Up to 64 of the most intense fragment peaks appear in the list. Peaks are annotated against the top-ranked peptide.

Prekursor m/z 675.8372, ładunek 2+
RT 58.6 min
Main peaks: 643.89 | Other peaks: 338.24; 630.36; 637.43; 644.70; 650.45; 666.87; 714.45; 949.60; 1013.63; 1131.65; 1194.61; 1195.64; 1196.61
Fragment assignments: 338.24 is y2; 637.43 is y5; 714.45 is b3; 1013.63 is b6; 666.87 is p-H2O++
Potential peptides:
1) (+304.21)-M(+15.99)FDGIEYR, high
PTMs: a TMTpro tag on the N-terminus and oxidation on M1; Calculated mass: 1349.6610 Da; Mass error: -0.9 ppm; Backbone bonds with an ion: 2 of 7; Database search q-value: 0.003; Organism: Streptomyces venezuelae; Neutral mass: 1349.660 Da

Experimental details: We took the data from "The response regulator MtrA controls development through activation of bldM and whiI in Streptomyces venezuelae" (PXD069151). Biological source: Streptomyces venezuelae. Sample details: strain: NRRL B-65442; material: mycelium from agar colonies; time: 5 days; mixed channels: wild type and mtrA deletion, each on MYM agar and R2YE agar; genome: NZ_CP018074.1. Protease used: trypsin. Spectra were recorded on Orbitrap Eclipse using CID fragmentation. The fragment scans are low resolution (about ±0.5 m/z).